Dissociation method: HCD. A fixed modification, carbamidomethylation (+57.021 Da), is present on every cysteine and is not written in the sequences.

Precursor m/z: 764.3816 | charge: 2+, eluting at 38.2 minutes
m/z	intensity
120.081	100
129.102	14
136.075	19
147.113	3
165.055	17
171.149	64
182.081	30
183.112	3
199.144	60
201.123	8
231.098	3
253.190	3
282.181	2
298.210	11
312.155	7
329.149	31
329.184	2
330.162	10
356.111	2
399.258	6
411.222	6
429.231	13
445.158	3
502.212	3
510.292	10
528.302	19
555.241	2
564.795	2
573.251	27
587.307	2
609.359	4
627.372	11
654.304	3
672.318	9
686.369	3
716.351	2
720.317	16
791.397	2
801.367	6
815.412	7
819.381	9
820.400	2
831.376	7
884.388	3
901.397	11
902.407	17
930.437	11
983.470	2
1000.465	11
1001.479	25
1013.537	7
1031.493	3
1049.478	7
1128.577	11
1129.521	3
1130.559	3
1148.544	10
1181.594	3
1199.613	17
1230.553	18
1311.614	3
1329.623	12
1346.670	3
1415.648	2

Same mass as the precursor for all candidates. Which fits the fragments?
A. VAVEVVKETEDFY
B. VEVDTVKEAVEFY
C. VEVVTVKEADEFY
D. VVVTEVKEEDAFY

Option: D; peptide: VVVTEVKEEDAFY.

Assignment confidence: 0.99
Peaks accounted for:
mz,ion
120.08,imm. F
136.08,imm. Y
171.15,a2
182.08,y1
183.11,internal-VT-H2O
199.14,b2
201.12,internal-VT
231.10,internal-TE
298.21,b3
329.15,y2
399.26,b4
429.23,internal-VVTE
445.16,internal-EEDA
502.21,internal-KEED
510.29,b5-H2O
528.30,b5
564.80,b10²⁺
609.36,b6-H2O
627.37,b6
901.40,y7
1000.47,y8
1013.54,b9
1128.58,b10
1129.52,y9
1181.59,b11-H2O
1199.61,b11
1230.55,y10
1311.61,y11-H2O
1329.62,y11
1346.67,b12